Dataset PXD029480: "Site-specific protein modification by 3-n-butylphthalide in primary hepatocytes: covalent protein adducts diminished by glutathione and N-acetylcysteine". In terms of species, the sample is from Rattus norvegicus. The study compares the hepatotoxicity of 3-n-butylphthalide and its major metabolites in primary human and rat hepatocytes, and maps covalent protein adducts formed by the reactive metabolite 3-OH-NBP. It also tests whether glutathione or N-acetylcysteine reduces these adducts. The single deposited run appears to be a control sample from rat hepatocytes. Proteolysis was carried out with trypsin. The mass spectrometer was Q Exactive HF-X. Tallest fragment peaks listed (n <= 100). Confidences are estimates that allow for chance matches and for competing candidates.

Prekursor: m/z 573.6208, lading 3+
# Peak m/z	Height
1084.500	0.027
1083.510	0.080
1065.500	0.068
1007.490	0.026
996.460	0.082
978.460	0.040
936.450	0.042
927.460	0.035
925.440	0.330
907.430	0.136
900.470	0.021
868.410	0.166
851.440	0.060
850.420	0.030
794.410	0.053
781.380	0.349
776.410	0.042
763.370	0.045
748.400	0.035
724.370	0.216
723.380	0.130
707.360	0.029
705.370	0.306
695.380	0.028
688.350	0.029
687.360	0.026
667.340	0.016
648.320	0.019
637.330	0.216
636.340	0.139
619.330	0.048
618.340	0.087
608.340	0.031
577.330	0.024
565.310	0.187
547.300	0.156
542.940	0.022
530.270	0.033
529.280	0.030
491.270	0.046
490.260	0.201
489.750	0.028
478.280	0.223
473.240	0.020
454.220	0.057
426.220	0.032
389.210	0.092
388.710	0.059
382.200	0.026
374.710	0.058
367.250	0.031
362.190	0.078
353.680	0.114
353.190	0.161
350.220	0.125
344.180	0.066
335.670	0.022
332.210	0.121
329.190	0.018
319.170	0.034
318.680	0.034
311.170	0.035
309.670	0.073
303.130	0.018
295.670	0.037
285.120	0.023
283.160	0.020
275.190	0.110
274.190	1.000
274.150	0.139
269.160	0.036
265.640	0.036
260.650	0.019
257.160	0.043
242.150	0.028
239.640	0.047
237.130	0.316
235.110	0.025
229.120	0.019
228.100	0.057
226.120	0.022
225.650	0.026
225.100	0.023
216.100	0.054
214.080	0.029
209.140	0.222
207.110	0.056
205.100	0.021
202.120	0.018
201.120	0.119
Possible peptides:
- HVLQSASAGSGSFTDVR (confident, 99%)
Chemical formula: C72H115N23O26 | Calculated monoisotopic mass: 1717.8384 Da | Mass error: +1.3 ppm | Backbone bonds with an ion: 14 of 16 | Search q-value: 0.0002 | Organism: Rattus norvegicus | Observed mass: 1717.841 Da | Order taken from the database: H1-V2, V16-R17
Matched peaks: 209.140 is a2, 216.100 is int. QS, 235.110 is int. SF, 237.130 is b2, 239.640 is b4(2+), 242.150 is int. LQ, 257.160 is y2-17, 274.150 is b5-18(2+), 274.190 is y2, 283.160 is b5(2+), 303.130 is int. SAGS, 309.670 is b6-18(2+), 318.680 is b6(2+), 319.170 is y5(2+), 332.210 is b3-18, 350.220 is b3, 353.190 is b7-18(2+), 353.680 is b7-17(2+), 362.190 is b7(2+), 388.710 is b8-18(2+), 389.210 is y3, 426.220 is b9(2+), 454.220 is y9-18(2+), 473.240 is y4-17, 478.280 is b4, 490.260 is y4, 547.300 is b5-18, 565.310 is b5, 618.340 is b6-18, 619.330 is b6-17, 636.340 is b6, 637.330 is y5, 695.380 is a7, 705.370 is b7-18, 723.380 is b7, 724.370 is y6, 763.370 is y7-18, 776.410 is b8-18, 781.380 is y7, 794.410 is b8, 850.420 is y8-18, 851.440 is b9, 868.410 is y8, 907.430 is y9-18, 925.440 is y9, 978.460 is b11-17, 996.460 is y10, 1065.500 is b12-17, 1083.510 is y11